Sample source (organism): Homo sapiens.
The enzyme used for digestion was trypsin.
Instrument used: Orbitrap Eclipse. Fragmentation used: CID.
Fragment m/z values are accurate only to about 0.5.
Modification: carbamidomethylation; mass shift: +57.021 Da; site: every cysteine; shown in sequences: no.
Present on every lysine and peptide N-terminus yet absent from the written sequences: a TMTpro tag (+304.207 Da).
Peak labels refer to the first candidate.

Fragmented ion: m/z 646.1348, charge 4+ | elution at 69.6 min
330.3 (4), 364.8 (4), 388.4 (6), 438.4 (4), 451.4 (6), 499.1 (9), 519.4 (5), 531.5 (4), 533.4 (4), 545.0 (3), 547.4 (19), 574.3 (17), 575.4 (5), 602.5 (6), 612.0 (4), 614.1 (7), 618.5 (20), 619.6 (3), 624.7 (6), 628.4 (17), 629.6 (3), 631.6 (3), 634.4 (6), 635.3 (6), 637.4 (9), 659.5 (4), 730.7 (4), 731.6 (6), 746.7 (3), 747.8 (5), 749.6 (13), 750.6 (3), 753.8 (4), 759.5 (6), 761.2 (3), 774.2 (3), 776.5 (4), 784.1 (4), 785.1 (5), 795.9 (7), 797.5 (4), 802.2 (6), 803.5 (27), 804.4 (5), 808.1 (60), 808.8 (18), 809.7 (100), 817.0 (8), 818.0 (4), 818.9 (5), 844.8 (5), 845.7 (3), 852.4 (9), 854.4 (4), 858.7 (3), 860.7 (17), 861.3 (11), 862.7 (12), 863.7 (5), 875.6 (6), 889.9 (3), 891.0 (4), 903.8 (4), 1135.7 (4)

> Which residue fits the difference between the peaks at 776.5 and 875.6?
Between the peaks lies a gap of 99.1, matching valine (V), for which the residue mass is 99.1.

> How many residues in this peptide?
The peptide is 18 residues long.

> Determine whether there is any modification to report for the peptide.
No modifications to list.

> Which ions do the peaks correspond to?
618.5 y5
776.5 y7
875.6 y8
747.8 y11^2
499.1 y11^3
860.7 y13^2
574.3 y13^3
519.4 b2
749.6 b4
862.7 b5
903.8 b11^2
731.6 b4-H2O
619.6 y5 13C
750.6 b4 13C
863.7 b5 13C

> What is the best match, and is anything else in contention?
TLETLPEKSVVGTSSLRR
Reliability: 99%

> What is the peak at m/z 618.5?
That's y5 at m/z 618.5, in other words the last 5 residues (SSLRR), charge 1+.